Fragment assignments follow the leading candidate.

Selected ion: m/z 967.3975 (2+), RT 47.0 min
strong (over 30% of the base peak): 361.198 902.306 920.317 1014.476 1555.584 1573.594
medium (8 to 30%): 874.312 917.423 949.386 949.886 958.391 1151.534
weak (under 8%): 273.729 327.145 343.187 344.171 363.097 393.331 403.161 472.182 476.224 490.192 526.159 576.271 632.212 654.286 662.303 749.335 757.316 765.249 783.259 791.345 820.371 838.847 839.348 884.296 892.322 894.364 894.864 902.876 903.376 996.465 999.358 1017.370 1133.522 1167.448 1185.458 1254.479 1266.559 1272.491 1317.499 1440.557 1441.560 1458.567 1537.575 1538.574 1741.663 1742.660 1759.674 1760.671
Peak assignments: 343.19 = y2-H2O, 344.17 = y2-NH3, 361.20 = y2, 363.10 = internal-SC(cam)D, 403.16 = b3-H2O, 476.22 = y3, 490.19 = b4-H2O, 526.16 = internal-YSC(cam)D, 576.27 = y9²⁺, 654.29 = internal-PPASWD, 662.30 = y4, 749.34 = y5, 757.32 = y12²⁺, 765.25 = b6-H2O, 783.26 = b6, 820.37 = y6, 838.85 = y13²⁺, 839.35 = y13²⁺ iso1, 892.32 = a7, 894.36 = y14-NH3²⁺, 894.86 = y14-NH3²⁺ iso1, 902.31 = b7-H2O, 902.88 = y14²⁺, 903.38 = y14²⁺ iso1, 917.42 = y7, 920.32 = b7, 958.39 = p-H2O²⁺, 996.47 = y8-H2O, 999.36 = b8-H2O, 1014.48 = y8, 1017.37 = b8, 1133.52 = y9-H2O, 1151.53 = y9, 1167.45 = b10-H2O, 1185.46 = b10, 1254.48 = b11-H2O, 1266.56 = y10, 1272.49 = b11, 1440.56 = b12-H2O, 1441.56 = b12-H2O iso1, 1458.57 = b12, 1555.58 = b13-H2O, 1573.59 = b13, 1741.66 = b14-H2O, 1742.66 = b14-NH3, 1759.67 = b14, 1760.67 = b14 iso1
Peptide call: EQYSC(cam)DHPPASWDWR (confidence 0.99)
Elemental formula: C85H112N24O27S
Calculated mass: 1932.7849 Da
Error: -2.3 ppm
Matched intensity: 90%
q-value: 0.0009

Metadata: Digested with trypsin. Instrument used: LTQ Orbitrap. Fragmentation used: CID.